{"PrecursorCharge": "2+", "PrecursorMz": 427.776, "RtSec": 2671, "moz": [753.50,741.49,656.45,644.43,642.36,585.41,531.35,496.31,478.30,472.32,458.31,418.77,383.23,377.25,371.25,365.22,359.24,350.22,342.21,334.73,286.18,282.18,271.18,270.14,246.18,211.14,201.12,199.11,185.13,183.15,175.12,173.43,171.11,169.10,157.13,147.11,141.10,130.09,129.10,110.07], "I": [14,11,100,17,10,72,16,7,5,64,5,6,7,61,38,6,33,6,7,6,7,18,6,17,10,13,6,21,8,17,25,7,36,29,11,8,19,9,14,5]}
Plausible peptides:
1. TPALIALR - 99%
PTMs: none | Molecular formula: C39H71N11O10 | Calculated mass: 853.5385 Da | Matched intensity: 74% | Observed mass: 853.537 Da | Order taken from the database: A6-L7
Peak assignments: 141.10 PA-28 internal | 157.13 AL-28 internal | 169.10 PA internal | 171.11 a2 | 175.12 y1 | 185.13 AL internal | 199.11 b2 | 270.14 b3 | 271.18 y2-17 | 282.18 PAL internal | 342.21 y3-17 | 359.24 y3 | 365.22 b4-18 | 377.25 y7^2+ | 383.23 b4 | 418.77 precursor-18^2+ | 472.32 y4 | 478.30 b5-18 | 496.31 b5 | 585.41 y5 | 656.45 y6 | 753.50 y7

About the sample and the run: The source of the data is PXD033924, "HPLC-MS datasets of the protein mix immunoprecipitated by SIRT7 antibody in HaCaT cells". Sample origin: Homo sapiens. Protein cleavage by trypsin. Spectra from Orbitrap Fusion, fragmentation method HCD.